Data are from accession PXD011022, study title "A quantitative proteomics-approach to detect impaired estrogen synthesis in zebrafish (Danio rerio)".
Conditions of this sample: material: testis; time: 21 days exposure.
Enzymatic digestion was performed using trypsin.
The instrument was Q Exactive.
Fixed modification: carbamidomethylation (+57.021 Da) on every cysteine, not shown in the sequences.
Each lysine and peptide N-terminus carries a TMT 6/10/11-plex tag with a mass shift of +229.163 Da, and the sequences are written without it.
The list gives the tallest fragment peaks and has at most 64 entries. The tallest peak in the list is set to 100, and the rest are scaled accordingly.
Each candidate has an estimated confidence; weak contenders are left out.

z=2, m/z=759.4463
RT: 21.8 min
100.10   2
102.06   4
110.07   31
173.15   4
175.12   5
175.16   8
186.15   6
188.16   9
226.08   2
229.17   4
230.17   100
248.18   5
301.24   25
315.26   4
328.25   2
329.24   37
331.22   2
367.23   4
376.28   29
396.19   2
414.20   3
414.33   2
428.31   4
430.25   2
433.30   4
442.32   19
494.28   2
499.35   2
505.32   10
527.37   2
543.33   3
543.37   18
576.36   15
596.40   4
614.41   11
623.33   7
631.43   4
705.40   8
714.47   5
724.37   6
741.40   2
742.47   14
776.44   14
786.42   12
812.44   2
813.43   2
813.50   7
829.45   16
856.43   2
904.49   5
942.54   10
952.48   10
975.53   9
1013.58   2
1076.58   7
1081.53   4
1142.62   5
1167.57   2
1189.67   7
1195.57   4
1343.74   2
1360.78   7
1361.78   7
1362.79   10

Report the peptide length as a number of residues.
10 amino acid residues.

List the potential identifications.
VLTAQAEAEK
ID confidence: confident, 99%
Other possibilities: none

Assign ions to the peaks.
102.06: imm. E, 230.17: whole tag, 301.24: a1, 329.24: b1, 376.28: y1, 414.33: a2, 442.32: b2, 505.32: y2, 543.37: b3, 576.36: y3, 596.40: b4-H2O, 614.41: b4, 705.40: y4, 714.47: a5, 742.47: b5, 776.44: y5, 813.50: b6, 904.49: y6, 942.54: b7, 975.53: y7, 1013.58: b8, 1076.58: y8, 1142.62: b9, 1189.67: y9

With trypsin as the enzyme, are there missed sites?
None present.

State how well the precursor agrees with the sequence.
Since the calculated m/z is 759.4506, the error works out to -5.7 ppm.

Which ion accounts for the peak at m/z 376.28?
That's y1 at m/z 376.28, in other words the last residue (K), charge 1+.

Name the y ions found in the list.
y1, y2, y3, y4, y5, y6, y7, y8 and y9.